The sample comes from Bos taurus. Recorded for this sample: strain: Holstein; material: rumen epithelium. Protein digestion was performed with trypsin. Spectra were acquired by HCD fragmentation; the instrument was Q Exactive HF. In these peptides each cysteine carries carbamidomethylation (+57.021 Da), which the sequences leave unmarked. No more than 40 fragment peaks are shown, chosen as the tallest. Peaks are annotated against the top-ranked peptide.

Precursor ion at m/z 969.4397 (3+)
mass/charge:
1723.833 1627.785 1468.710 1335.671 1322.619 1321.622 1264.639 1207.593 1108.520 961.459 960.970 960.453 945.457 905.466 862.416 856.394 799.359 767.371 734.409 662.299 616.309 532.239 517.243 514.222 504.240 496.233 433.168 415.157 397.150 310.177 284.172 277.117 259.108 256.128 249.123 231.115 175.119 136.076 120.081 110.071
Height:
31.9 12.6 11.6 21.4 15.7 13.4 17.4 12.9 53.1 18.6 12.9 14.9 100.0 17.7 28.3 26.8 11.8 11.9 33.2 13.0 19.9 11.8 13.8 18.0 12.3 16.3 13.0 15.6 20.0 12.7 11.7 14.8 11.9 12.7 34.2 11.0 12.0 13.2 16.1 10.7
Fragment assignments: y7 (945.457) | y8 (1108.520) | a2 (249.123) | y14 (1723.833) | y14²⁺ (862.416) | internal PGTFNV (616.309) | imm(F) (120.081) | y10+i (1322.619) | b2 (277.117) | internal PGTFN (517.243) | y10 (1321.622) | imm(Y) (136.076) | internal PCYQL (662.299) | b4-H2O (433.168) | y9 (1207.593) | internal PGT (256.128) | b2-H2O (259.108) | b5-H2O (532.239) | internal PCYQLH (799.359) | y2 (284.172) | y11 (1468.710) | imm(H) (110.071)
Peptide call: EFSSVEGVSMEPGTFNVYPCYQLHK picked at isotope +1 - 80%